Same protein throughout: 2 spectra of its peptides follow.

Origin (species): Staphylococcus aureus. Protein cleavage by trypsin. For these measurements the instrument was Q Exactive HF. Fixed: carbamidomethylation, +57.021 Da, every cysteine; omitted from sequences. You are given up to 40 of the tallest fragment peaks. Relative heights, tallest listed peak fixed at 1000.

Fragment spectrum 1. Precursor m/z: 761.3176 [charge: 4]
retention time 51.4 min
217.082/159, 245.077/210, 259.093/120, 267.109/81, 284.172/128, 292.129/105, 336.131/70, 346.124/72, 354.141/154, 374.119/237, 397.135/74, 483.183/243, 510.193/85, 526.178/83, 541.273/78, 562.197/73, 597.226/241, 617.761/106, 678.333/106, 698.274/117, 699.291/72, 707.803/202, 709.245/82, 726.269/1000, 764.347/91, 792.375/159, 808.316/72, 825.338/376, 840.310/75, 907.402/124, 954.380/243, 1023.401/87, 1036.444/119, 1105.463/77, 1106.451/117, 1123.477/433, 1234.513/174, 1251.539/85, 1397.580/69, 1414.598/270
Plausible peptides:
#1 DTHENEVESTDEEIYQSEDNHQEHK (near certain, 99%)
Peak assignments: 726.27 b6, 1123.48 y9, 825.34 b7, 1414.60 y11, 483.18 b4, 954.38 b8, 597.23 b5, 374.12 internal-DEE, 245.08 internal-DE, 707.80 y11²⁺, 1234.51 y10-NH3, 792.38 y6, 217.08 b2, 354.14 b3, 284.17 y2, 907.40 y7, 259.09 internal-EE, 1036.44 y8, 1106.45 y9-NH3, 698.27 a6, 678.33 y5, 617.76 y10-NH3²⁺, 292.13 internal-YQ, 764.35 y12²⁺, 1023.40 b9-H2O, 510.19 internal-HENE, 1251.54 y10, 709.25 b6-NH3, 267.11 internal-HE, 541.27 y4, 1105.46 y9-H2O, 346.12 internal-TDE, 808.32 b7-NH3, 699.29 y11-NH3²⁺, 336.13 b3-H2O, 1397.58 y11-NH3

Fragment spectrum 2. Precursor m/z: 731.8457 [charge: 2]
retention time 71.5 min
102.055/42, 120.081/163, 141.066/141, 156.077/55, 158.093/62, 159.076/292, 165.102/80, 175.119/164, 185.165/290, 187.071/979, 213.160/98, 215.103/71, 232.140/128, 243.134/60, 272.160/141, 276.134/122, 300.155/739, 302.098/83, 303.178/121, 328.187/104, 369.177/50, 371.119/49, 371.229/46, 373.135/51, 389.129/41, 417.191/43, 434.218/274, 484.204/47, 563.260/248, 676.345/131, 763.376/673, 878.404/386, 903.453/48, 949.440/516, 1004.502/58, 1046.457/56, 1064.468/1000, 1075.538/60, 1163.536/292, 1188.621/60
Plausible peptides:
#1 GELVDADSIEMAGR (near certain, 99%)
Peak assignments: 1064.47 y10, 187.07 b2, 300.16 b3, 763.38 y7, 949.44 y9, 878.40 y8, 1163.54 y11, 159.08 a2, 185.17 internal-LV-CO, 434.22 y4, 563.26 y5, 175.12 y1, 272.16 a3, 676.35 y6, 232.14 y2, 303.18 y3, 328.19 internal-LVD, 213.16 internal-LV, 302.10 internal-DAD, 215.10 internal-VD, 158.09 y1-NH3, 243.13 internal-EL, 1046.46 y10-H2O, 417.19 y4-NH3, 102.06 immonium E, 389.13 internal-DADS
Likely co-fragmented peptide: FQLATGQLEETAR (2+, m/z 732.38): 276.13 b2, 903.45 y8, 1004.50 y9, 1075.54 y10, 1188.62 y11

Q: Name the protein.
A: Cell division protein FtsA (ftsA, P63764).

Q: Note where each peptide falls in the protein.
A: GELVDADSIEMAGR (220-233), DTHENEVESTDEEIYQSEDNHQEHK (419-443).

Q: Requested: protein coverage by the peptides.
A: Coverage 8% (39/470 residues).